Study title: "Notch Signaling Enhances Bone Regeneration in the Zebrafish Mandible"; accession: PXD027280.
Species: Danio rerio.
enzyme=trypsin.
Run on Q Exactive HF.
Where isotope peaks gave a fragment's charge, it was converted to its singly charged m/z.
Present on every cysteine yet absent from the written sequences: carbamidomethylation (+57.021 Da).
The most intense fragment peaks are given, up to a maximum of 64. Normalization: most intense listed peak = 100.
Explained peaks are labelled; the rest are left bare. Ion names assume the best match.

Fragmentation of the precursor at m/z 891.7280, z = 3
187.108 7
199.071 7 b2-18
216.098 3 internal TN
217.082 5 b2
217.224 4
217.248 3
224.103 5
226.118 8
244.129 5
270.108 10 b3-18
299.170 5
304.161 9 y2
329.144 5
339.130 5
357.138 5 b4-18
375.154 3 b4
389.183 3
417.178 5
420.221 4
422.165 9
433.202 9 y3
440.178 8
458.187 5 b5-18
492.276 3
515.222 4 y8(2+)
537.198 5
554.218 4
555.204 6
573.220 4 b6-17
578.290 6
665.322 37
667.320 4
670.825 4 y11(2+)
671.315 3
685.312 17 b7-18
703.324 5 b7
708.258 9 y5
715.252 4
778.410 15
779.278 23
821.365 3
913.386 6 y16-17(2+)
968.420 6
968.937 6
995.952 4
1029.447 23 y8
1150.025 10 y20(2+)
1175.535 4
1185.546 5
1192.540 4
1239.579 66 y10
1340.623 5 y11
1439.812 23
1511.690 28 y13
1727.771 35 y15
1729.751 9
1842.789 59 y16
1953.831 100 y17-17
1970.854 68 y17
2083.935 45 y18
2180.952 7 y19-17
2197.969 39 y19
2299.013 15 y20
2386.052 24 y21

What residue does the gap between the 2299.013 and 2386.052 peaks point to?
Observed difference: 87.039. Matching residue: serine (S). Residue mass: 87.032.

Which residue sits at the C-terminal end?
The residue is arginine (R).

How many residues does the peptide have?
24 amino acid residues.

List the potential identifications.
ESASTNIQDSEGNTPLHLACDEER
Est. probability: 99%

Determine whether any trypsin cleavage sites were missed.
There are none.

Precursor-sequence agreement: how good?
Error in ppm: +0.1 (calculated m/z 891.7279).